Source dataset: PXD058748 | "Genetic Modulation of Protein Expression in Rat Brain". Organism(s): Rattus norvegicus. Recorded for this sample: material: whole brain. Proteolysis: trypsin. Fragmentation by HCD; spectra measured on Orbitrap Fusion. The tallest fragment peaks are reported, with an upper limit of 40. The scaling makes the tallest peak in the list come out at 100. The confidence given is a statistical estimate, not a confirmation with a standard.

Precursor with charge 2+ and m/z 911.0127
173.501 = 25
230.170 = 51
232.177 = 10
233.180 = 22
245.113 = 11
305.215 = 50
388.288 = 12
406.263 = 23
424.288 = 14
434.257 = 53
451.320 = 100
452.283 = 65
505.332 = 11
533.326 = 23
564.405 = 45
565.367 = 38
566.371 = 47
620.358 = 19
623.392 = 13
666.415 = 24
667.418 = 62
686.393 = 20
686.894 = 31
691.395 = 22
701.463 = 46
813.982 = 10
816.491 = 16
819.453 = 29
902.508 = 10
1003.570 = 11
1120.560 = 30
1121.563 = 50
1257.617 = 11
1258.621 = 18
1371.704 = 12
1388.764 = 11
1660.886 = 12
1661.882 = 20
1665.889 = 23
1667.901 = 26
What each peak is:
ion	m/z
whole tag	305.215
a1	406.263
b1	434.257
y1	451.320
a2	505.332
b2	533.326
y2	564.405
b3	620.358
b4	691.395
y3	701.463
y4	816.491
b5	819.453
b7	1120.560
b8	1257.617
Interpretation: [TMTpro]-EVSAQWDHLK[TMTpro] [secure, 99%]
Modified residues: a TMTpro tag on the N-terminus and a TMTpro tag on K10; Molecular formula: C70[13C]14H131N17[15N]4O23; Precursor error: +1.7 ppm; Share of listed intensity explained: 42%; Bond coverage: 9 of 9; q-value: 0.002; Observed mass: 1820.011 Da